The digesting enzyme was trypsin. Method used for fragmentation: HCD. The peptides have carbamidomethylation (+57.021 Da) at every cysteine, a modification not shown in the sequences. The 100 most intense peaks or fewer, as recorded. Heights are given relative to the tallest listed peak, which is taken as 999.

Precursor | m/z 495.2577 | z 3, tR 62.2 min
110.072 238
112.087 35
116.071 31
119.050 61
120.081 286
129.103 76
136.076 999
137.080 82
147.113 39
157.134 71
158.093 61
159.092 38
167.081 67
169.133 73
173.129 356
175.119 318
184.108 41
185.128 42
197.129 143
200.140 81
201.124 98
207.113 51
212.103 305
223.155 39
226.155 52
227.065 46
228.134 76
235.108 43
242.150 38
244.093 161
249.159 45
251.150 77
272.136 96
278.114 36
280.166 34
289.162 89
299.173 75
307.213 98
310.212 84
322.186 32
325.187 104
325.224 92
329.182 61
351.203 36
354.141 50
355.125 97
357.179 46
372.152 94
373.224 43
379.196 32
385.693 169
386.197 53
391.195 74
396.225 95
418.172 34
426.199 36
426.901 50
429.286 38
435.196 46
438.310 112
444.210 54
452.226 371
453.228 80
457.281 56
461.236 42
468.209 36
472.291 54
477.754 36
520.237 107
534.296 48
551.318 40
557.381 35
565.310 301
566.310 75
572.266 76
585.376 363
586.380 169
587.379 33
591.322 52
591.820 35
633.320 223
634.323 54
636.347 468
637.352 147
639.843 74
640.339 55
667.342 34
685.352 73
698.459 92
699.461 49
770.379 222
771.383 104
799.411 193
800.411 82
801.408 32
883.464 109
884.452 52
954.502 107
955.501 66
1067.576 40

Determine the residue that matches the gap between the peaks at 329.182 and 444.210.
The separation is 115.028, consistent with aspartate (D) at residue mass 115.027.

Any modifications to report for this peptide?
No reportable modification.

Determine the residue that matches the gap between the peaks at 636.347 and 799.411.
Difference 163.064, in line with tyrosine (Y) (residue mass 163.063).

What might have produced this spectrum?
SLQDQLYALYNR
Est. probability: 99%

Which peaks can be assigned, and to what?
immonium R-NH3 at 112.087 | immonium Y at 136.076 | immonium Y 13C at 137.080 | int(AL-CO) at 157.134 | y1-NH3 at 158.093 | a2 at 173.129 | y1 at 175.119 | int(AL) at 185.128 | b2 at 201.124 | int(YA-CO) at 207.113 | int(YA) at 235.108 | int(LQ) at 242.150 | int(QD) at 244.093 | y2-NH3 at 272.136 | int(YN) at 278.114 | y2 at 289.162 | b3 at 329.182 | int(LQD) at 357.179 | int(QDQ) at 372.152 | b4-H2O at 426.199 | y3-NH3 at 435.196 | b4 at 444.210 | y3 at 452.226 | y3 13C at 453.228 | y4 at 565.310 | y4 13C at 566.310 | b5 at 572.266 | y10-H2O^2+ at 633.320 | y5 at 636.347 | y5 13C at 637.352 | b6-H2O at 667.342 | b6 at 685.352 | y6 at 799.411 | y6 13C at 800.411 | y6 13C2 at 801.408
Further peaks fit a co-eluting peptide: KPVLFIPNLAIHLETDR (4+), giving b2 at 226.155 | b3 at 325.224 | y3 at 391.195 | b4 at 438.310 | y4 at 520.237 | b5 at 585.376 | b6 at 698.459 | y6 at 770.379 | y7 at 883.464 | y8 at 954.502